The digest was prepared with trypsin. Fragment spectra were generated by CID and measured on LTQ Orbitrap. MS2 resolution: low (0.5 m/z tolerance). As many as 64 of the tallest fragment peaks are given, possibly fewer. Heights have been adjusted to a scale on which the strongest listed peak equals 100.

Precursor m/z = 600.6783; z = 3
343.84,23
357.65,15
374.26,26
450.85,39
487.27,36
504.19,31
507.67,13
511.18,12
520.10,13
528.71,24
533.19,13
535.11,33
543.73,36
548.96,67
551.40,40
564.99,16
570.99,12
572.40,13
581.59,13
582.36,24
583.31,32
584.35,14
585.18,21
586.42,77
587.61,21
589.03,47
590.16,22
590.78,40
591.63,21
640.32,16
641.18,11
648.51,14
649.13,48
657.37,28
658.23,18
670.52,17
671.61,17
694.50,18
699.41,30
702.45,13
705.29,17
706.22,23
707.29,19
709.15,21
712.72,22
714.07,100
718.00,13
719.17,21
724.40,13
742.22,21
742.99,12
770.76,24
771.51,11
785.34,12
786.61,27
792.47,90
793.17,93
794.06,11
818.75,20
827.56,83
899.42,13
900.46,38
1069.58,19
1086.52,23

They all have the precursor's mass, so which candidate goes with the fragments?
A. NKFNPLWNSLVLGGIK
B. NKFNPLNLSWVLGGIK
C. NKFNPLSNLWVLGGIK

NKFNPLWNSLVLGGIK, listed as A. The matched b and y ions number 20 for A, 14 for B and 14 for C.

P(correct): 99%
Matched peaks: 374.26 y4, 487.27 y5, 586.42 y6, 699.41 y7, 786.61 y8, 1086.52 y10, 543.73 y10++, 649.13 y12++, 504.19 b4, 357.65 b6++, 507.67 b8++, 551.40 b9++, 657.37 b11++, 714.07 b12++, 827.56 b15++, 1069.58 y10-NH3, 450.85 y9++ or b7++, 900.46 y9 or b7, 587.61 y6 13C